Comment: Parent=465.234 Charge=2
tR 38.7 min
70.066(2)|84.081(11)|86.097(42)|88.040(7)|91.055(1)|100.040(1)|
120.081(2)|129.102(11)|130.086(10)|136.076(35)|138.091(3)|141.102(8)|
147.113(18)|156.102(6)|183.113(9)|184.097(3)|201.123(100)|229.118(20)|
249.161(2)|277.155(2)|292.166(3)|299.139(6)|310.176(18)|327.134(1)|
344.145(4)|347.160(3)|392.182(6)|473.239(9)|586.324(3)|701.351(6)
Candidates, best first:
1) DLDIYYK 99%
Modified residues: none; Elemental formula: C44H64N8O14; Matched intensity: 89%; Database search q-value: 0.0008; Organism: Homo sapiens; Stretches of unproven order: D1-L2
Peak labels:
84.08 → imm K-NH3
86.10 → imm L/I
88.04 → a1
129.10 → y1-H2O
130.09 → y1-NH3
136.08 → imm Y
147.11 → y1
201.12 → a2
229.12 → b2
249.16 → int. IY-CO
277.16 → int. IY
292.17 → y2-H2O
299.14 → int. YY-CO
310.18 → y2
327.13 → int. YY
344.15 → b3
392.18 → int. DIY
473.24 → y3
586.32 → y4
701.35 → y5

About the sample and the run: The biological material was derived from Homo sapiens. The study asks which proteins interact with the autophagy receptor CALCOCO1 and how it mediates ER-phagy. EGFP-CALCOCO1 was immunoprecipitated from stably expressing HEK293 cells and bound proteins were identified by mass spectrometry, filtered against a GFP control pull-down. Experimental condition: strain: Flp-In T-REx HEK293; material: cell lysate; genotype: stable expression of EGFP-CALCOCO1; treatment: bait: EGFP-CALCOCO1; extract: GFP immunoprecipitate. The proteins had been digested by trypsin. Peptides were fragmented with HCD and the spectra were recorded on Q Exactive.